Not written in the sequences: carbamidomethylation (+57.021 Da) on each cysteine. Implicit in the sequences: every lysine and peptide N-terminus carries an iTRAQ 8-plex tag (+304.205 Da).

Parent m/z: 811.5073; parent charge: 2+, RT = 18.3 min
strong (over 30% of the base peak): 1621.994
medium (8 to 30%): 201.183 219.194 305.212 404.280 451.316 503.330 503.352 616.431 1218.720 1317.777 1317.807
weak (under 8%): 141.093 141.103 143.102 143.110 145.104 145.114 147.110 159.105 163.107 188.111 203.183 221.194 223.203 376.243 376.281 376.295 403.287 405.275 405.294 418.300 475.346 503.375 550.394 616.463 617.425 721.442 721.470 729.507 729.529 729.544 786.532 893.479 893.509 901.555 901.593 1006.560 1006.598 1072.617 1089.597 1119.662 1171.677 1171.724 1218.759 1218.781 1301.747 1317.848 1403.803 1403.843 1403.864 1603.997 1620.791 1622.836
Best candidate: VVILGDGNVK, confident, 99%
Elemental formula: C59[13C]14H128N18[15N]2O20
Calculated monoisotopic mass: 1621.0024 Da
Precursor error: -1.5 ppm
Intensity explained: 59%
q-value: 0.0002
Observed mass: 1621.000 Da
Assigned peaks: prec = 1621.994 | b1 = 404.280 | b2 = 503.352 | b3 = 616.431 | y1 = 451.316 | y9 = 1218.720 | tag ion = 305.212 | y8 = 1119.662 | y4 = 721.442 | y7 = 1006.598 | b4 = 729.507 | b6 = 901.555 | y6 = 893.509 | b8 = 1072.617 | a1 = 376.281 | b9 = 1171.677 | b5 = 786.532 | a2 = 475.346 | y2 = 550.394

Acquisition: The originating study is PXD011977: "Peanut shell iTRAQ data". The biological source of the sample is Arachis hypogaea. Sample conditions: run type: fraction series; material: shell; extract: high-pH reversed-phase peptide fraction; itraq channels: mixed treatment conditions. enzyme=trypsin. Instrument used: TripleTOF 5600.